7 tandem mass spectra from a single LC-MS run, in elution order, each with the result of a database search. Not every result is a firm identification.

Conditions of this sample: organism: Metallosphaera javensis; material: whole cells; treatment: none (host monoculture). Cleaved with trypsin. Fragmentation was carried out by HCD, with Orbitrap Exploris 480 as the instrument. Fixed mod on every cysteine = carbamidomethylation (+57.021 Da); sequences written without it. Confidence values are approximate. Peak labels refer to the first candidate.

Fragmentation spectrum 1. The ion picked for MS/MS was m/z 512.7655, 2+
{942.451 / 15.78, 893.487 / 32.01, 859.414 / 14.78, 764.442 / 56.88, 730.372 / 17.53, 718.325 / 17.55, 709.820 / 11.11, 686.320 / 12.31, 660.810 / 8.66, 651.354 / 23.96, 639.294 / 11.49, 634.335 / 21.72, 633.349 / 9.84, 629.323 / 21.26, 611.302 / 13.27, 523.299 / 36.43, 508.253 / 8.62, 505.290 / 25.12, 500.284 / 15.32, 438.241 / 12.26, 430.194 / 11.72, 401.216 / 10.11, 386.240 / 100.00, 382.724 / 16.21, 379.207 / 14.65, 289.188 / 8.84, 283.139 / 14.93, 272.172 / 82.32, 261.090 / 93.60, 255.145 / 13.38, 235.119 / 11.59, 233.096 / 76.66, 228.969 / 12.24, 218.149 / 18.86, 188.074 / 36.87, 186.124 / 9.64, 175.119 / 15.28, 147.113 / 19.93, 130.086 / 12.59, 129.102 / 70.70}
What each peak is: nothing assigned
Possible sequences: no confident match

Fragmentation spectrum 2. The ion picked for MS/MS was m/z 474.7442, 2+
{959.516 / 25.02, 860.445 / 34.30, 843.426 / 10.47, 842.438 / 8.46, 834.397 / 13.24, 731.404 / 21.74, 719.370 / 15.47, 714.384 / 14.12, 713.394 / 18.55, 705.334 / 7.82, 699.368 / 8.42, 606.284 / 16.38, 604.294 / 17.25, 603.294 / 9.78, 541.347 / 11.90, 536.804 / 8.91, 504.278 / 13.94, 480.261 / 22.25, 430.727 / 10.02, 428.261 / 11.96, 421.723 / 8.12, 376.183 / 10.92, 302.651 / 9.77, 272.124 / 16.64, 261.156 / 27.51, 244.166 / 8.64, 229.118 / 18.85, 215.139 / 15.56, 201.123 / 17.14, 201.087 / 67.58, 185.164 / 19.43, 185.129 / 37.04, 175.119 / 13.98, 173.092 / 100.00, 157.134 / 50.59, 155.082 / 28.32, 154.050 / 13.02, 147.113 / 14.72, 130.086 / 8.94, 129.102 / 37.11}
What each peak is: 229.12 [b2], 201.12 [a2], 606.28 [y6], 719.37 [y7], 175.12 [y1], 834.40 [y8]
Possible sequences:
#1 IDIGTSGER isolated at M+1, medium

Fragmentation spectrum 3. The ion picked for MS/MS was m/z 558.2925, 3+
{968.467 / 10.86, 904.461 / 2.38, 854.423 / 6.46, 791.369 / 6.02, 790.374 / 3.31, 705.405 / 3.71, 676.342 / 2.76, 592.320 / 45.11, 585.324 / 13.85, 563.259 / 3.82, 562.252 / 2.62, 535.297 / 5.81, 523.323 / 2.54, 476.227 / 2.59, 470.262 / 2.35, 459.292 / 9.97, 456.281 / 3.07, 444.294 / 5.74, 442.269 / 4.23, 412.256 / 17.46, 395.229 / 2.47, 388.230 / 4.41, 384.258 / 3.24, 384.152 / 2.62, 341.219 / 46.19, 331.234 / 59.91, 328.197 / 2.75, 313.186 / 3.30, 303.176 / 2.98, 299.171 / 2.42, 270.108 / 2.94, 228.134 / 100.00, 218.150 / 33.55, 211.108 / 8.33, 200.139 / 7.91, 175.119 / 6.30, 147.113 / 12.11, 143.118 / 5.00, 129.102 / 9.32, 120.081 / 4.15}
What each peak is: 592.32 [y5], 585.32 [b5], 968.47 [b9], 854.42 [b8], 175.12 [y1], 535.30 [y4], 388.23 [y3], 120.08 [F immonium], 705.41 [y6], 456.28 [b4], 270.11 [int. PGD], 384.15 [int. PGDN], 476.23 [b9-NH3++]
Possible sequences:
#1 LEK(+14.02)AEPGDNIGFNVR, low
#2 LE(+14.02)KAEPGDNIGFNVR, very low
#3 LEKAE(+14.02)PGDNIGFNVR, very low

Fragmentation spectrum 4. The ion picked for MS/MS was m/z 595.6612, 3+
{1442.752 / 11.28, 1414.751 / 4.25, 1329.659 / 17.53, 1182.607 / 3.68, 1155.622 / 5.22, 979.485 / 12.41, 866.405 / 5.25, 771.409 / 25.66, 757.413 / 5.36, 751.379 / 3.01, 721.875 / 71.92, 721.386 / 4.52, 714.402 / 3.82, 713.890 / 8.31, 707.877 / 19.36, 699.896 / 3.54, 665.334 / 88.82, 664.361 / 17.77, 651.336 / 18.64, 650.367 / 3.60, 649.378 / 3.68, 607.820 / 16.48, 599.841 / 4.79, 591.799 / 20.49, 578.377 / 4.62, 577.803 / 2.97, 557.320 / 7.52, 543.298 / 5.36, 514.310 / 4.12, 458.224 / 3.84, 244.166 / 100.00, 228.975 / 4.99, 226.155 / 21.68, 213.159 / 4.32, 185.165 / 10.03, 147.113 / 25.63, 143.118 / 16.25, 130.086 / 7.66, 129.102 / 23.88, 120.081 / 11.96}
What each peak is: 244.17 [y2], 665.33 [b11++], 721.88 [b12++], 771.41 [b13++], 147.11 [y1], 129.10 [y1-H2O], 226.16 [y2-H2O], 591.80 [b10++], 1329.66 [b11], 120.08 [F immonium], 1442.75 [b12], 185.17 [int. IV-CO], 130.09 [y1-NH3], 557.32 [y14+++], 213.16 [int. IV], 1414.75 [a12], 458.22 [b7++], 699.90 [y12++]
Possible sequences:
#1 DEK(+14.02)WGERPVAFIVPK, low
#2 D(+14.02)EKWGERPVAFIVPK, very low
#3 DE(+14.02)KWGERPVAFIVPK, very low

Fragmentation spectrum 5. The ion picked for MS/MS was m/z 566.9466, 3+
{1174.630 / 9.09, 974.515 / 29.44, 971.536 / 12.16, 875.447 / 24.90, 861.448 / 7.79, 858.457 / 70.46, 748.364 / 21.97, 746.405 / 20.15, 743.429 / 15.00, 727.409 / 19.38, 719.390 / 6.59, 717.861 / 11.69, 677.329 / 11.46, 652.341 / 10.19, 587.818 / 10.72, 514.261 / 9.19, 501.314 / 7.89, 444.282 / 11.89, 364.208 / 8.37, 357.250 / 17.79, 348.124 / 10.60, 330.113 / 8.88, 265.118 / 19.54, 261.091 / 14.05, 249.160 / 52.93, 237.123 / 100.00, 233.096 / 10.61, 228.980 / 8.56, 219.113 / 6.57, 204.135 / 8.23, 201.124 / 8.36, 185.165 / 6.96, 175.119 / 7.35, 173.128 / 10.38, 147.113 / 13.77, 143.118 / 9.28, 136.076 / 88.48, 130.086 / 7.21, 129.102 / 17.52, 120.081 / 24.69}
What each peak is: 237.12 [a2], 136.08 [Y immonium], 974.52 [y9], 875.45 [y8], 746.41 [y7], 265.12 [b2], 129.10 [y1-H2O], 261.09 [int. ME], 147.11 [y1], 717.86 [y13++], 587.82 [y11++], 233.10 [int. ME-CO], 348.12 [int. MES], 173.13 [int. SI-CO], 652.34 [y12++], 1174.63 [y11], 330.11 [int. MES-H2O], 201.12 [int. SI], 204.14 [y2], 130.09 [y1-NH3]
Possible sequences:
#1 TYMESIVEGVK(+14.02)DEGK, low
#2 TYMESIVEGVKD(+14.02)EGK, very low
#3 TYMESIVEGVKDE(+14.02)GK, very low

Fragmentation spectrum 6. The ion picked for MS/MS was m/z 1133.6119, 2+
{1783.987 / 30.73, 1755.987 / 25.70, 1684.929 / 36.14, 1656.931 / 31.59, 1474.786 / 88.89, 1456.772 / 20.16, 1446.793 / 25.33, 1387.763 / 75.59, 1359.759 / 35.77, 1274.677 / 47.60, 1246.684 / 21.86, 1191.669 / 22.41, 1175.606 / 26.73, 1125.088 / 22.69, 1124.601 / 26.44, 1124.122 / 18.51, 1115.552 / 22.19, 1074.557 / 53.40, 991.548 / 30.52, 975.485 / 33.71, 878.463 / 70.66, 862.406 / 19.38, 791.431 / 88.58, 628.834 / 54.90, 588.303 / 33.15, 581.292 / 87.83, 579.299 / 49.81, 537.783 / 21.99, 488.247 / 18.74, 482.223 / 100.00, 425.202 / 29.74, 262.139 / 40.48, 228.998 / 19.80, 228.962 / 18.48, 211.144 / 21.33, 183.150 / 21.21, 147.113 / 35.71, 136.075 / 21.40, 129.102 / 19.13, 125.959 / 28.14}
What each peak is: 482.22 [y4], 1474.79 [b14], 791.43 [y7], 581.29 [y5], 1387.76 [b13], 878.46 [y8], 628.83 [b12-H2O++], 1074.56 [b10], 579.30 [b11-H2O++], 1274.68 [b12], 262.14 [y2], 1684.93 [b16], 1359.76 [a13], 147.11 [y1], 975.49 [b9], 588.30 [b11++], 1656.93 [a16], 1783.99 [b17], 991.55 [y9], 425.20 [y3], 1175.61 [b11], 1124.60 [parent-NH3++], 1446.79 [a14], 1191.67 [y11], 537.78 [b10++], 1246.68 [a12], 136.08 [Y immonium], 211.14 [int. PI], 183.15 [int. PI-CO], 1456.77 [b14-H2O], 862.41 [b8], 129.10 [y1-H2O]
Possible sequences:
#1 RYAESSPALVTVISPIVGYDK isolated at M+1, high

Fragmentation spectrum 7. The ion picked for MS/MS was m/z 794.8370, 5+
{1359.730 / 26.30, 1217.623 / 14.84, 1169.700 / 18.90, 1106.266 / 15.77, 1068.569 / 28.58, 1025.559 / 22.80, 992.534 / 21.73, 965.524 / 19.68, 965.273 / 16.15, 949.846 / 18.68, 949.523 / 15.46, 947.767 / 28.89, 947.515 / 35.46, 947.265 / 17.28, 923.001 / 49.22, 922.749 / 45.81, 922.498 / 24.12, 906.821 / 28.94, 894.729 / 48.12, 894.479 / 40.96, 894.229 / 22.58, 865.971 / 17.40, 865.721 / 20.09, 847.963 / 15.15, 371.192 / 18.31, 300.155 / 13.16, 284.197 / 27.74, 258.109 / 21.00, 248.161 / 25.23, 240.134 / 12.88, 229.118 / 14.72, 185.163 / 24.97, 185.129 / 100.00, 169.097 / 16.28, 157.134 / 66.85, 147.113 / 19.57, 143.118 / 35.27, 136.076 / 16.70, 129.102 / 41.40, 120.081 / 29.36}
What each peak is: nothing assigned
Possible sequences: unassigned